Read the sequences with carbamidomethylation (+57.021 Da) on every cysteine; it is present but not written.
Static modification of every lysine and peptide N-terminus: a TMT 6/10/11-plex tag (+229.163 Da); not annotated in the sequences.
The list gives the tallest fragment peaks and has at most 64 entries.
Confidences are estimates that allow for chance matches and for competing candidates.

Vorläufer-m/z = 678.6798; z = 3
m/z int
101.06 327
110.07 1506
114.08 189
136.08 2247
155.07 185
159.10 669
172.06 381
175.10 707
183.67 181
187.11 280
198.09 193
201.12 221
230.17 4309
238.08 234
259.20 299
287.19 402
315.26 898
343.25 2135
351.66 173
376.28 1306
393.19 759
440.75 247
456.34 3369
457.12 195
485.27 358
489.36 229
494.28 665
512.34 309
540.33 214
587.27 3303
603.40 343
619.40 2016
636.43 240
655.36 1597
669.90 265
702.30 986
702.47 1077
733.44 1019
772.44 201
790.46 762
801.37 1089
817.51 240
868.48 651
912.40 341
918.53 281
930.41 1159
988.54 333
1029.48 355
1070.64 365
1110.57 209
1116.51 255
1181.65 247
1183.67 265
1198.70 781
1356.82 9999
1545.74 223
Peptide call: ILYNGQSVEVDGHSMR [99%]
PTMs: only the fixed ones | Theoretical neutral mass: 2033.0203 Da | Bond coverage: 12 of 15 | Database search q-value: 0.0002 | Protein's organism: Homo sapiens
Fragment ions:
110.07,Imm-H
136.08,Imm-Y
187.11,internal SV
230.17,cleaved tag
315.26,a1
343.25,b1
351.66,y6^2
393.19,y3
456.34,b2
587.27,y5
619.40,b3
702.30,y6
733.44,b4
772.44,b5-H2O
790.46,b5
801.37,y7
912.40,y8-H2O
918.53,b6
930.41,y8
988.54,b7-NH3
1029.48,y9
1116.51,y10

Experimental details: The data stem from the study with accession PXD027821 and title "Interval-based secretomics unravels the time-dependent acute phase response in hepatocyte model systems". Biological source: Homo sapiens. Sample details: material: secretome (cell culture supernatant). Enzymatic digestion was performed using trypsin. Spectrometer: Q Exactive.